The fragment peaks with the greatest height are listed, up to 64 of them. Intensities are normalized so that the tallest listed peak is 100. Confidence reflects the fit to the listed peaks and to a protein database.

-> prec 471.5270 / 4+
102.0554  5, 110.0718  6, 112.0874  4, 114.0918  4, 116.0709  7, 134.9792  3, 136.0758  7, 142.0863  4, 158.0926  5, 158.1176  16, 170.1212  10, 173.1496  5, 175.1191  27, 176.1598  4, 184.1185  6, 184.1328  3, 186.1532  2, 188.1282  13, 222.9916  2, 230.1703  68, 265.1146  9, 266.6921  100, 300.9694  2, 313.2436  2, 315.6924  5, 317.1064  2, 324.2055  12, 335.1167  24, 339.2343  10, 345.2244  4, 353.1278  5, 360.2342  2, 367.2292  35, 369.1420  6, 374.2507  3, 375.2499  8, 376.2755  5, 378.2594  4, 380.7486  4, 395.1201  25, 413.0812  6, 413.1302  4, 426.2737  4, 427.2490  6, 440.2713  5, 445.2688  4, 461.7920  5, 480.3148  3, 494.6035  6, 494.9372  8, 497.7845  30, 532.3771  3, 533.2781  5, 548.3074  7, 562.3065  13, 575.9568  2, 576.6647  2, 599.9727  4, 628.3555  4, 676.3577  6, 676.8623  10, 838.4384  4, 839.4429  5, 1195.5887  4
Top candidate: [TMT6plex]-K[TMT6plex]YEDEIN[Deamidated]K[TMT6plex]R
Conf.: 99%
Calculated monoisotopic mass: 1882.0769 Da | Error: +1.1 ppm | Intensity explained: 50% | Bond coverage: 6 of 8 | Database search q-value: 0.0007
Assigned peaks: 266.6921 is y2 2+; 230.1703 is intact tag; 497.7845 is b4 2+; 175.1191 is y1; 562.3065 is b5 2+; 324.2055 is y3 2+; 676.8623 is b7 2+ isotope; 136.0758 is imm Y; 676.3577 is b7 2+; 440.2713 is b3 2+; 158.0926 is y1-NH3; 102.0554 is imm E; 315.6924 is y3-NH3 2+; 445.2688 is y5 2+; 112.0874 is imm R-NH3; 380.7486 is y4 2+; 532.3771 is y2

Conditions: Sample from Mus musculus. Sample conditions: strain: C57BL/6 background; material: tibialis anterior muscle; health: mixed: healthy and Duchenne muscular dystrophy models; multiplexed genotypes: wild type, mdx, mdx52 (3 mice each); fraction: IEF fraction 71. Peptides were generated by digestion with trypsin. The peptide ions were fragmented by HCD; the mass spectrometer was Q Exactive.